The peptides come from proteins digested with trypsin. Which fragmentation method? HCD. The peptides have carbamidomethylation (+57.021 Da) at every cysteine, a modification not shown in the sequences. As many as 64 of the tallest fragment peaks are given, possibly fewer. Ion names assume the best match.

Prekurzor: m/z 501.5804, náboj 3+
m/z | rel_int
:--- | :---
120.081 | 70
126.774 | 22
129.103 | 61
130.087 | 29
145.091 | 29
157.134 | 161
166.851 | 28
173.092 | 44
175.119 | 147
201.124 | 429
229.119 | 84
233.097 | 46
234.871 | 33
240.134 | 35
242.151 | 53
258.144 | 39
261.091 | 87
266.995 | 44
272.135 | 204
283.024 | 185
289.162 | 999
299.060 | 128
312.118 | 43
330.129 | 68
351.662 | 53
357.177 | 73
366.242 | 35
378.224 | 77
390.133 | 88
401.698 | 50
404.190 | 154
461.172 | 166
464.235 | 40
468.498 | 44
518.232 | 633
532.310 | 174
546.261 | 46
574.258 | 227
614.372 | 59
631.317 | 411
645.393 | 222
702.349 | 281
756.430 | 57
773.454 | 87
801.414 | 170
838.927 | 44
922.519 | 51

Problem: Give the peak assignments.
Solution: 175.119: y1+; 289.162: y2+; 404.190: y3+; 518.232: y4+; 631.317: y5+; 702.349: y6+; 261.091: b2+; 390.133: b3+; 461.172: b4+; 574.258: b5+; 272.135: y2-NH3+; 233.097: a2+; 546.261: a5+; 242.151: internal LQ; 312.118: internal EEA-H2O; 330.129: internal EEA

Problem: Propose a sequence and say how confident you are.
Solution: MEEALQVAINN[Deamidated]NR (prob. 98%)

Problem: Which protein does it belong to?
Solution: Probable E3 ubiquitin-protein ligase HERC6 (HERC6, Q8IVU3), residues 1000 to 1012.